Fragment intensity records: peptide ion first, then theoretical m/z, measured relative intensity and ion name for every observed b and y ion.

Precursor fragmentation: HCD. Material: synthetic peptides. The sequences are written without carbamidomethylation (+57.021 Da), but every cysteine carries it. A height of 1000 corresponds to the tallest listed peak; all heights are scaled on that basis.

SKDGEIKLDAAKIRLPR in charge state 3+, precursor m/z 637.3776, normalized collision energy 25
<peaks>
175.119 (I=69) [y1]
216.134 (I=211) [b2]
272.172 (I=17) [y2]
331.161 (I=132) [b3]
462.809 (I=353) [y8 2+]
517.225 (I=66) [b5]
520.322 (I=55) [y9 2+]
576.864 (I=165) [y10 2+]
630.309 (I=96) [b6]
640.912 (I=385) [y11 2+]
685.388 (I=15) [b13 2+]
697.454 (I=350) [y12 2+]
758.404 (I=24) [b7]
761.975 (I=68) [y13 2+]
790.486 (I=412) [y14 2+]
847.999 (I=1000) [y15 2+]
868.507 (I=22) [b16 2+]
924.610 (I=27) [y8]
986.515 (I=89) [b9]
</peaks>

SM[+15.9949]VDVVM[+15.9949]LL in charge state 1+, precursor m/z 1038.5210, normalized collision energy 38
<peaks>
235.075 (I=1000) [b2]
245.186 (I=40) [y2]
334.143 (I=308) [b3]
392.221 (I=41) [y3]
449.170 (I=683) [b4]
548.238 (I=198) [b5]
647.307 (I=37) [b6]
</peaks>

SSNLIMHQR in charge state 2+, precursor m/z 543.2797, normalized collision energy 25
<peaks>
175.071 (I=69) [b2]
175.119 (I=101) [y1]
289.114 (I=331) [b3]
303.178 (I=189) [y2]
342.684 (I=41) [y5 2+]
399.226 (I=81) [y6 2+]
402.198 (I=496) [b4]
440.236 (I=351) [y3]
456.248 (I=427) [y7 2+]
499.764 (I=158) [y8 2+]
515.282 (I=173) [b5]
571.277 (I=1000) [y4]
646.323 (I=51) [b6]
684.361 (I=824) [y5]
783.382 (I=79) [b7]
797.445 (I=186) [y6]
911.488 (I=93) [y7]
</peaks>

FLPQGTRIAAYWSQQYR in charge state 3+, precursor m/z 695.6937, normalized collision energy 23
<peaks>
175.119 (I=19) [y1]
261.160 (I=144) [b2]
338.182 (I=10) [y2]
434.209 (I=18) [y6 2+]
492.785 (I=13) [b9 2+]
528.303 (I=16) [b10 2+]
594.299 (I=22) [y4]
609.835 (I=21) [b11 2+]
681.331 (I=132) [y5]
771.894 (I=13) [y12 2+]
800.405 (I=125) [y13 2+]
864.434 (I=51) [y14 2+]
867.411 (I=82) [y6]
912.961 (I=1000) [y15 2+]
1055.600 (I=16) [b10]
</peaks>

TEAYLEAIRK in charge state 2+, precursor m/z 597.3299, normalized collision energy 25
<peaks>
147.113 (I=73) [y1]
231.098 (I=1000) [b2]
302.135 (I=786) [b3]
303.214 (I=147) [y2]
365.235 (I=34) [y6 2+]
416.298 (I=101) [y3]
446.766 (I=155) [y7 2+]
465.198 (I=234) [b4]
482.285 (I=964) [y8 2+]
487.335 (I=307) [y4]
524.277 (I=95) [b9 2+]
546.806 (I=187) [y9 2+]
578.282 (I=97) [b5]
616.378 (I=700) [y5]
707.325 (I=35) [b6]
729.462 (I=671) [y6]
778.362 (I=30) [b7]
891.446 (I=11) [b8]
892.525 (I=441) [y7]
963.562 (I=683) [y8]
1047.547 (I=56) [b9]
1092.605 (I=13) [y9]
</peaks>

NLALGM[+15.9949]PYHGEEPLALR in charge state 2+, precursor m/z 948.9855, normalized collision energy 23
<peaks>
175.119 (I=261) [y1]
228.134 (I=179) [b2]
288.203 (I=123) [y2]
299.171 (I=365) [b3]
359.240 (I=56) [y3]
412.255 (I=150) [b4]
469.277 (I=123) [b5]
569.377 (I=544) [y5]
616.312 (I=531) [b6]
641.333 (I=118) [y11 2+]
698.420 (I=176) [y6]
714.851 (I=235) [y12 2+]
743.361 (I=571) [y13 2+]
799.903 (I=569) [y14 2+]
835.422 (I=747) [y15 2+]
876.428 (I=113) [b8]
884.484 (I=649) [y8]
891.964 (I=138) [y16 2+]
1013.487 (I=328) [b9]
1021.543 (I=223) [y9]
1184.606 (I=43) [y10]
1199.551 (I=130) [b11]
1281.659 (I=1000) [y11]
1328.594 (I=202) [b12]
1485.715 (I=192) [y13]
</peaks>

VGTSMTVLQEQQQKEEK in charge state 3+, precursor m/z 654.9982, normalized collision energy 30
<peaks>
147.113 (I=343) [y1]
157.097 (I=386) [b2]
258.145 (I=270) [b3]
276.155 (I=225) [y2]
405.198 (I=97) [y3]
523.759 (I=87) [y8 2+]
533.293 (I=131) [y4]
577.265 (I=131) [b6]
587.789 (I=209) [y9 2+]
644.331 (I=508) [y10 2+]
661.352 (I=102) [y5]
693.865 (I=289) [y11 2+]
744.389 (I=933) [y12 2+]
809.909 (I=608) [y13 2+]
844.420 (I=100) [b15 2+]
853.425 (I=710) [y14 2+]
903.949 (I=410) [y15 2+]
932.459 (I=1000) [y16 2+]
1046.511 (I=260) [y8]
1046.519 (I=260) [b10]
1174.570 (I=162) [y9]
1174.577 (I=162) [b11]
1287.654 (I=221) [y10]
1386.722 (I=96) [y11]
</peaks>

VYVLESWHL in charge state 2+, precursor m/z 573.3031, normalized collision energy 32
<peaks>
132.102 (I=30) [y1]
263.139 (I=1000) [b2]
269.161 (I=737) [y2]
362.207 (I=166) [b3]
455.240 (I=147) [y3]
542.272 (I=205) [y4]
671.315 (I=394) [y5]
784.399 (I=630) [y6]
883.467 (I=672) [y7]
1046.531 (I=164) [y8]
</peaks>

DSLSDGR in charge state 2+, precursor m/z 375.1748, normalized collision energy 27
<peaks>
175.119 (I=362) [y1]
203.066 (I=173) [b2]
232.140 (I=469) [y2]
274.145 (I=30) [y5 2+]
347.167 (I=145) [y3]
434.199 (I=1000) [y4]
547.283 (I=471) [y5]
</peaks>

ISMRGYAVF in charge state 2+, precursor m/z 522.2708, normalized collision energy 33
<peaks>
166.086 (I=731) [y1]
201.123 (I=27) [b2]
265.155 (I=85) [y2]
354.679 (I=7) [b6 2+]
390.197 (I=6) [b7 2+]
488.265 (I=72) [b4]
545.286 (I=27) [b5]
708.350 (I=166) [b6]
712.378 (I=13) [y6]
779.387 (I=1000) [b7]
843.418 (I=60) [y7]
878.455 (I=260) [b8]
930.450 (I=132) [y8]
</peaks>

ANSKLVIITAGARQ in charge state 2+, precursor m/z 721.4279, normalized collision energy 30
<peaks>
147.076 (I=290) [y1]
186.087 (I=81) [b2]
273.119 (I=141) [b3]
303.178 (I=35) [y2]
374.215 (I=36) [y3]
401.214 (I=143) [b4]
431.236 (I=178) [y4]
502.273 (I=151) [y5]
514.298 (I=445) [b5]
585.372 (I=138) [y11 2+]
603.321 (I=477) [y6]
613.367 (I=331) [b6]
628.888 (I=113) [y12 2+]
716.405 (I=715) [y7]
726.451 (I=192) [b7]
829.489 (I=1000) [y8]
839.535 (I=58) [b8]
928.557 (I=995) [y9]
1041.641 (I=814) [y10]
1169.736 (I=46) [y11]
1256.769 (I=60) [y12]
</peaks>

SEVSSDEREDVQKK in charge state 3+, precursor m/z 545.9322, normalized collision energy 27
<peaks>
147.113 (I=14) [y1]
217.082 (I=367) [b2]
251.671 (I=1) [y4 2+]
275.208 (I=9) [y2]
316.150 (I=49) [b3]
403.182 (I=10) [b4]
403.266 (I=2) [y3]
451.756 (I=5) [y7 2+]
502.335 (I=16) [y4]
516.278 (I=62) [y8 2+]
573.791 (I=14) [y9 2+]
605.241 (I=3) [b6]
617.307 (I=81) [y10 2+]
660.823 (I=629) [y11 2+]
710.357 (I=1000) [y12 2+]
746.404 (I=1) [y6]
774.879 (I=25) [y13 2+]
1134.455 (I=1) [b10]
</peaks>

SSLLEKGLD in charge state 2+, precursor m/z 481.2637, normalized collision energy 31
<peaks>
134.045 (I=199) [y1]
175.071 (I=343) [b2]
247.129 (I=29) [y2]
288.155 (I=158) [b3]
304.150 (I=15) [y3]
337.690 (I=40) [y6 2+]
394.232 (I=74) [y7 2+]
401.239 (I=49) [b4]
432.245 (I=524) [y4]
437.748 (I=7) [y8 2+]
530.282 (I=21) [b5]
561.288 (I=782) [y5]
658.377 (I=14) [b6]
674.372 (I=1000) [y6]
715.398 (I=115) [b7]
787.456 (I=342) [y7]
828.483 (I=39) [b8]
874.488 (I=42) [y8]
</peaks>